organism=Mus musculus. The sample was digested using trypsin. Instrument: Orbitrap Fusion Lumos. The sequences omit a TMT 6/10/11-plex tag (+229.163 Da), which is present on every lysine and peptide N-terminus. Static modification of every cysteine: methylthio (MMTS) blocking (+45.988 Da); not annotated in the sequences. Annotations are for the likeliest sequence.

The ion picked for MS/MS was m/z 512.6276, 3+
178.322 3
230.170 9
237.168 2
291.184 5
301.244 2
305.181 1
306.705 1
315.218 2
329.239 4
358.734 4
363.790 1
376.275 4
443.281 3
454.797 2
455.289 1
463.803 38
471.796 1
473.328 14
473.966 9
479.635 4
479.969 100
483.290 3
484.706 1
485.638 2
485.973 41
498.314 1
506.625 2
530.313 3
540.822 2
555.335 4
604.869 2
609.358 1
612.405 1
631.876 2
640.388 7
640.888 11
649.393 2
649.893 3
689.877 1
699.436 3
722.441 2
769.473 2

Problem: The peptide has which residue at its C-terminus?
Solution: Lysine, written K.

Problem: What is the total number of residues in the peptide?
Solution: 9 residues long.

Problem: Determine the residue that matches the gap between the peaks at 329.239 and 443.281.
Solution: Gap of 114.042 observed, consistent with residue mass 114.043 for asparagine (N).

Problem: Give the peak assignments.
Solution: y1 = 376.275; y2 = 473.328; y2 2+ = 237.168; y3 2+ = 315.218; y4 2+ = 358.734; y6 2+ = 463.803; b1 = 329.239; b2 = 443.281; y3-NH3 = 612.405; y3-NH3 2+ = 306.705; y4-NH3 = 699.436; y6-H2O 2+ = 454.797; y6-NH3 2+ = 455.289; y7-H3PO4 2+ = 498.314; y8-H3PO4 2+ = 555.335; b4-H3PO4 = 609.358; b5-H3PO4 = 722.441; b7-H3PO4 2+ = 483.290; a1 = 301.244; precursor-H3PO4 3+ = 479.969; precursor-H2O 3+ = 506.625; cleaved tag = 230.170

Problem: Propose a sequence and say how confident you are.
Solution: VNS[+79.9663]PLSRPK, 0.99

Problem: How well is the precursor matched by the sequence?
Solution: The calculated m/z comes out at 512.6286, for an error of -1.9 ppm.

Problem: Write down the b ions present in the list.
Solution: b1 and b2.